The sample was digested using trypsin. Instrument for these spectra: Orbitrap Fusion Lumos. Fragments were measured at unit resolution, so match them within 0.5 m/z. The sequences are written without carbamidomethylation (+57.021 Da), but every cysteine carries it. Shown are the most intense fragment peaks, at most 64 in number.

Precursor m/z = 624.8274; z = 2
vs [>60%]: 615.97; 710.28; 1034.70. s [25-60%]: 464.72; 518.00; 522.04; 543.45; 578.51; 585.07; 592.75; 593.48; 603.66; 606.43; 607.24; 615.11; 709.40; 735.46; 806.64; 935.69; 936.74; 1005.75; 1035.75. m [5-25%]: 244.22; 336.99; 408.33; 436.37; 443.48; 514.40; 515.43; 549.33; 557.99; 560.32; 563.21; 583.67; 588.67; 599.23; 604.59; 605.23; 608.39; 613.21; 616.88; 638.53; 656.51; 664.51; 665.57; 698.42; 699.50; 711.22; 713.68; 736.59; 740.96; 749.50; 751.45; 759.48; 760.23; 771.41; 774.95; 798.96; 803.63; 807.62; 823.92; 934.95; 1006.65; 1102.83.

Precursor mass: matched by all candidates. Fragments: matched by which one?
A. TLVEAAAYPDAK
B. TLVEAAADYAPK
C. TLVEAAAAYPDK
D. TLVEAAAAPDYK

B; TLVEAAADYAPK.

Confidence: 99%
Ion assignments:
y2: 244.22
b4: 443.48
b5: 514.40
y10++: 518.00
y5: 593.48
p-H2O++: 615.97
b7-H2O: 638.53
b7: 656.51
y6: 664.51
y6 M+1: 665.57
y7: 735.46
y7 M+1: 736.59
b8: 771.41
y8: 806.64
y8 M+1: 807.62
y9: 935.69
y9 M+1: 936.74
b10: 1005.75
b10 M+1: 1006.65
y10: 1034.70
y10 M+1: 1035.75
b11: 1102.83